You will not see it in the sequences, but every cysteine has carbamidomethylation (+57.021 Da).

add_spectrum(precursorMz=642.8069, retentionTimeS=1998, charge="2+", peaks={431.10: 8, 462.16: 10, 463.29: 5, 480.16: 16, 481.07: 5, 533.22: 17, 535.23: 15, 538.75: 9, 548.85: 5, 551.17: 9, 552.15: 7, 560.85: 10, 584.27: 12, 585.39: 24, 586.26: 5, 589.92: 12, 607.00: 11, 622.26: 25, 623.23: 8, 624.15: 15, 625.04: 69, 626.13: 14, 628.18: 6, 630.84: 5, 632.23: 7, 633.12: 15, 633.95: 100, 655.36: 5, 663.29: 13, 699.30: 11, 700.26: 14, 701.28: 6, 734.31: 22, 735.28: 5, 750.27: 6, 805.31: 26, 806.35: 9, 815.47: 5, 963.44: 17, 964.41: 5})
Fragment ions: prec-H2O²⁺ (633.95), y8 (805.31), b7 (622.26), y7 (734.31), b6-H2O (533.22), y10 (963.44), b5 (480.16), y5 (535.23), y6 (663.29), b5-H2O (462.16), y11²⁺ (538.75), b6 (551.17), y8 isotope (806.35), b7 isotope (623.23), b8 (750.27), y7 isotope (735.28), y10 isotope (964.41), b5 isotope (481.07)
Interpretation: (-17.03)-QPIGTAAQGSEDK
Probability: 99%
Mods: cyclisation to pyroglutamate on the N-terminus | Molecular formula: C53H85N15O22 | Monoisotopic mass: 1283.5994 Da | Precursor mass error: -0.1 ppm | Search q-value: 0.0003 | Order not fixed by the main ion series: Q1-P2, G4-T5, G9-K13

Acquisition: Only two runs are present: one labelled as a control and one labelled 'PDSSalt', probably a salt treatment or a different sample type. Digested with trypsin. The data were collected using CID fragmentation. Fragment masses are of low resolution, good to about 0.5 m/z.